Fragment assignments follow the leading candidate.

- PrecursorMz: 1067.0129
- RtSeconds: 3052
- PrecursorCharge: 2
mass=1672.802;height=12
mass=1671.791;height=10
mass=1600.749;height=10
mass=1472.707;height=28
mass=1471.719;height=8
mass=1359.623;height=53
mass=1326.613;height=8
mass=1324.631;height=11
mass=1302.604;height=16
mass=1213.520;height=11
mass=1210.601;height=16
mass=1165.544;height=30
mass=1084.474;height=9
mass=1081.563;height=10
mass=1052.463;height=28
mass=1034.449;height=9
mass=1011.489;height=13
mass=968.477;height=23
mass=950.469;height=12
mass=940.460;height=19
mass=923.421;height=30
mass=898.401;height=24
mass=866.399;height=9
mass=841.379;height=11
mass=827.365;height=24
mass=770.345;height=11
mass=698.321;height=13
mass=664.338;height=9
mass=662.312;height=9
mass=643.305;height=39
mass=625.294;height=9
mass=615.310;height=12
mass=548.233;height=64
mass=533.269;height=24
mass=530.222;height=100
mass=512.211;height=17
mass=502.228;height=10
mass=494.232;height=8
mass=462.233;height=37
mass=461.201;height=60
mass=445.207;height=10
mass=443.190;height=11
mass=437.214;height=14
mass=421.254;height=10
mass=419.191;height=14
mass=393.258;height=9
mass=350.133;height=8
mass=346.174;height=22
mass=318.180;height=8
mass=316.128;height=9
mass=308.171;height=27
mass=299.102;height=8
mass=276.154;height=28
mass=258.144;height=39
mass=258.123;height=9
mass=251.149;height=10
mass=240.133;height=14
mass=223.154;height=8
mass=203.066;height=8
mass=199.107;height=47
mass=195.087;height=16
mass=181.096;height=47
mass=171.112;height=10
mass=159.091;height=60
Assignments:
* 159.091 = imm(W)
* 171.112 = a2
* 181.096 = b2-H2O
* 195.087 = internal GH
* 199.107 = b2
* 203.066 = internal DS
* 223.154 = internal HL-CO
* 251.149 = internal HL
* 258.123 = internal AW
* 258.144 = y2-H2O
* 276.154 = y2
* 308.171 = internal IGH
* 316.128 = internal WE
* 318.180 = a3
* 346.174 = b3
* 350.133 = internal FDS
* 421.254 = internal IIGH
* 437.214 = internal GHLE
* 443.190 = b4-H2O
* 445.207 = y3-NH3
* 461.201 = b4
* 462.233 = y3
* 530.222 = b5-H2O
* 533.269 = y4
* 548.233 = b5
* 643.305 = b6-H2O
* 662.312 = y5
* 866.399 = y7
* 923.421 = y8
* 950.469 = b9-H2O
* 968.477 = b9
* 1034.449 = y9-H2O
* 1052.463 = y9
* 1081.563 = b10
* 1165.544 = y10
* 1210.601 = b11
* 1302.604 = y11
* 1359.623 = y12
* 1471.719 = b14
* 1472.707 = y13
* 1600.749 = b15
* 1671.791 = b16
* 1672.802 = b16 isotope
Match: (+42.01)-VGFDSIIGHLEGGFEAWEK (confidence 0.90)
Modifications: acetylation on the N-terminus
Intensity explained: 80%
Cleavages seen: 15 of 18
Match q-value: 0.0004
Source protein: Beta-lactamase domain protein (Fjoh_4881, A5FA92)
Residues: 335-353
Measured neutral mass: 2132.011 Da

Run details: The analysed material came from Flavobacterium johnsoniae UW101. The sample: strain: UW101; material: soluble fraction; extract: SDS-PAGE gel bands, trypsin digest. Proteins were digested with trypsin. The instrument was Orbitrap Fusion Lumos.